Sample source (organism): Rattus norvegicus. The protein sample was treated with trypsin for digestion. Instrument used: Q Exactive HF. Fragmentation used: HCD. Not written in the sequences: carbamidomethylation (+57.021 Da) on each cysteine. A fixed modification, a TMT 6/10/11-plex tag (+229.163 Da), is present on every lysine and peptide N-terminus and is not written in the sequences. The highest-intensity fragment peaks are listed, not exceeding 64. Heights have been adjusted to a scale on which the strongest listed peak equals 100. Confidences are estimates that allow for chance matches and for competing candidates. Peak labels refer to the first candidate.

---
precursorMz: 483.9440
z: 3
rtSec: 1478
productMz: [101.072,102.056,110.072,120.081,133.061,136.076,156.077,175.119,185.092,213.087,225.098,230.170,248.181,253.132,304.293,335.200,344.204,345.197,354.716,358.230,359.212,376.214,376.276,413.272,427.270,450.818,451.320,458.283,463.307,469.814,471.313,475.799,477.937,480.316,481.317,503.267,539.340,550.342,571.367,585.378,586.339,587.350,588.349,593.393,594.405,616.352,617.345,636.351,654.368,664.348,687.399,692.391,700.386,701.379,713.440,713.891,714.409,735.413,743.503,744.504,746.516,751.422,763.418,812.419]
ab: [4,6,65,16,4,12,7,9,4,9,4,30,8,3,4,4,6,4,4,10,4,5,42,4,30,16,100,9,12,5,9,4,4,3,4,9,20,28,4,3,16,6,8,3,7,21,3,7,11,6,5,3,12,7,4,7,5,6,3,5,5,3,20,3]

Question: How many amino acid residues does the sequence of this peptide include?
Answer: Peptide length = 9 residues.

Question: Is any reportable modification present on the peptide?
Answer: No.

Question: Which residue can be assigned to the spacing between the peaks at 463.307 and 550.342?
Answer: The residue matching the gap of 87.035 is serine (S), residue mass 87.032.

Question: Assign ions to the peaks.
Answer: [(376.28, "y1"), (463.31, "y2"), (550.34, "y3"), (687.40, "y4"), (344.20, "y4^2+"), (503.27, "b3"), (616.35, "b4"), (763.42, "b5"), (335.20, "y4-18^2+"), (477.94, "prec-18^3+"), (102.06, "imm E"), (110.07, "imm H"), (120.08, "imm F"), (230.17, "cleaved tag")]

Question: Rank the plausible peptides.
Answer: GESLFHSSK
How sure: 98%
Alternatives: nothing close
Further peaks fit a co-eluting peptide: QIDNPDYK (3+), giving b2 471.31, y2 539.34, b3 586.34, y3 654.37, b4 700.39, y4 751.42